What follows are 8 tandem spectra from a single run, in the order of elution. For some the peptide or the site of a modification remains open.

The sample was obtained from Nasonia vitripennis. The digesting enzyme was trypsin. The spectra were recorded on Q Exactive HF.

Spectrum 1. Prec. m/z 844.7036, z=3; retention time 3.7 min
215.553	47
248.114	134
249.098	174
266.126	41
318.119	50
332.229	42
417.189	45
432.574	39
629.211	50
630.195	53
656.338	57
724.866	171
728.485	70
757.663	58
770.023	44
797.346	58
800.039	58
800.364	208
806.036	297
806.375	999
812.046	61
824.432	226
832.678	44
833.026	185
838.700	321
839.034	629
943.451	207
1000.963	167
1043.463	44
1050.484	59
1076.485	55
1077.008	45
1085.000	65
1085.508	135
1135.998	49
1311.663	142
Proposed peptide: no confident match

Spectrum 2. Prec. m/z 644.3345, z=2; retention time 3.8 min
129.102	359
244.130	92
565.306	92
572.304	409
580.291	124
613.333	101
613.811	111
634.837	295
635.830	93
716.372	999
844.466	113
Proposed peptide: KDAEKPQAGSTR (fairly high, 90%)
Monoisotopic mass: 1286.6579 Da
Share of listed intensity explained: 66%
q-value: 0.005
Ions assigned:
y7+	716.372
y8+	844.466
y11++	580.291
b2+	244.130
b5+	572.304
parent-NH3++	635.830

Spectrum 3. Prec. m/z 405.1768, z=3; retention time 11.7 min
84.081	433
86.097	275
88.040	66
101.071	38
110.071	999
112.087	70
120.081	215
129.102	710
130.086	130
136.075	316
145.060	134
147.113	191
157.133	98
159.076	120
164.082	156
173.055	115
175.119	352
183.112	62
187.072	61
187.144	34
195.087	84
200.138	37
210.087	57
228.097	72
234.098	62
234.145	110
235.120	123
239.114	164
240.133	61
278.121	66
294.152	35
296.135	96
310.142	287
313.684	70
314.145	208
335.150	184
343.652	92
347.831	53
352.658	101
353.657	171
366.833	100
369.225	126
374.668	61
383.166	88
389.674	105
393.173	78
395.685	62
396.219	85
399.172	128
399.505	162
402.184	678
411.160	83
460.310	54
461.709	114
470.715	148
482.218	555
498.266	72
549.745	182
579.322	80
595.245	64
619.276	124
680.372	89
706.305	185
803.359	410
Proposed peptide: unassigned

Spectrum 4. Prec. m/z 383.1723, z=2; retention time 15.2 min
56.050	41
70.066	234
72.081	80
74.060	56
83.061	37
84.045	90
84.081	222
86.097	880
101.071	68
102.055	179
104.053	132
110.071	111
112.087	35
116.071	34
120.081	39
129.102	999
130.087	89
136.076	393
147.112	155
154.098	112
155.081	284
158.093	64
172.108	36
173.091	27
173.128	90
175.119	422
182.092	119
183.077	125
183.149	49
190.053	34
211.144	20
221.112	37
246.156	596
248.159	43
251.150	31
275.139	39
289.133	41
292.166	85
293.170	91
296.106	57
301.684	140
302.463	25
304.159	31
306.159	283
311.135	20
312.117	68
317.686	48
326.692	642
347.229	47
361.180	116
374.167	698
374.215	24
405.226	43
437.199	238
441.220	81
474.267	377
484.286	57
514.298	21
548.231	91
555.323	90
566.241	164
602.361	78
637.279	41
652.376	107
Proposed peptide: no reliable match

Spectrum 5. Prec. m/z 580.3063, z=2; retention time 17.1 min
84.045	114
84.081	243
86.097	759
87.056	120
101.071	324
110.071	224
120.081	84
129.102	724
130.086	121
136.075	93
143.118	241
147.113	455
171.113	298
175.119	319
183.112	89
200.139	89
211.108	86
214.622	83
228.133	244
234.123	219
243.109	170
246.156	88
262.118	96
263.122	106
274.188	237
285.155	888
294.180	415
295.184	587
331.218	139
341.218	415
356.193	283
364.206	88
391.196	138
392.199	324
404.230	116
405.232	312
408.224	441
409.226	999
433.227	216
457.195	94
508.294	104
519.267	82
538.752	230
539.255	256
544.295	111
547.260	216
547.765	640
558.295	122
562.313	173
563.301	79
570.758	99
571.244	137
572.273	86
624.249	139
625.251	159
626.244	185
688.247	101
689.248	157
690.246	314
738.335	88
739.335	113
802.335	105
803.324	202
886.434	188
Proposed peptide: no reliable match

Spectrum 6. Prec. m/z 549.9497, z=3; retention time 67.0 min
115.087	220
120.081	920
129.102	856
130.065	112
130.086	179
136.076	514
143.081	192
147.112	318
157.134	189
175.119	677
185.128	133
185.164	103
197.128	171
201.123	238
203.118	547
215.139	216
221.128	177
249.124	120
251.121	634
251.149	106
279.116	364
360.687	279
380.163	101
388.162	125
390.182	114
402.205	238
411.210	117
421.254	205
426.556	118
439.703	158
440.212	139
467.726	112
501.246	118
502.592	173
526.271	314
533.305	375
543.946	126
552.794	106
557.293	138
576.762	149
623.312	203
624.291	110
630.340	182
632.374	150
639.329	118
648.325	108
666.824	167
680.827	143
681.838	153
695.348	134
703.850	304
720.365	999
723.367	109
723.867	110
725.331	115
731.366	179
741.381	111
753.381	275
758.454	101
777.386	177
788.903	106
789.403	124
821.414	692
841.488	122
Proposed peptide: unassigned

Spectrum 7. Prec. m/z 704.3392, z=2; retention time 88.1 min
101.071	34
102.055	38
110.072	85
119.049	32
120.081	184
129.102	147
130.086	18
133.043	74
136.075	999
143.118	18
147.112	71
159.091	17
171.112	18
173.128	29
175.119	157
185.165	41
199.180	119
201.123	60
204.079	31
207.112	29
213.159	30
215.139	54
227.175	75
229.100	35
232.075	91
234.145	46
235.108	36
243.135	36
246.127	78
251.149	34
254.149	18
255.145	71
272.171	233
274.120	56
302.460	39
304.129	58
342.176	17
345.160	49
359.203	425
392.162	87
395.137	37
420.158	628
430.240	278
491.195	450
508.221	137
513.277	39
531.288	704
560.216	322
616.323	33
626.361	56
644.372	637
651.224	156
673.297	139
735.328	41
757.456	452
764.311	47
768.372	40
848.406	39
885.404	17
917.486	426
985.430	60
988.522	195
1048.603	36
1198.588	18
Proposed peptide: unassigned

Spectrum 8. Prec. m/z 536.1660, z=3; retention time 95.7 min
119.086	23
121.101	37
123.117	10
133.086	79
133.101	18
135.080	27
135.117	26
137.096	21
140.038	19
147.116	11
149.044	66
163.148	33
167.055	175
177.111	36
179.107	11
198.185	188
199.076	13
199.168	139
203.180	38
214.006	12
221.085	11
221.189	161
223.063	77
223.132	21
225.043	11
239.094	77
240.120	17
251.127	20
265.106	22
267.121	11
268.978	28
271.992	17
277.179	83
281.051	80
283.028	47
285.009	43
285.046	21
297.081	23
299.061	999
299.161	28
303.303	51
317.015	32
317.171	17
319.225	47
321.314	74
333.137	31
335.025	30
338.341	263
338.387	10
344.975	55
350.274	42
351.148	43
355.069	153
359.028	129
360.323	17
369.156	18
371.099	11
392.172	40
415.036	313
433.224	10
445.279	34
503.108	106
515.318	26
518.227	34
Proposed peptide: no confident match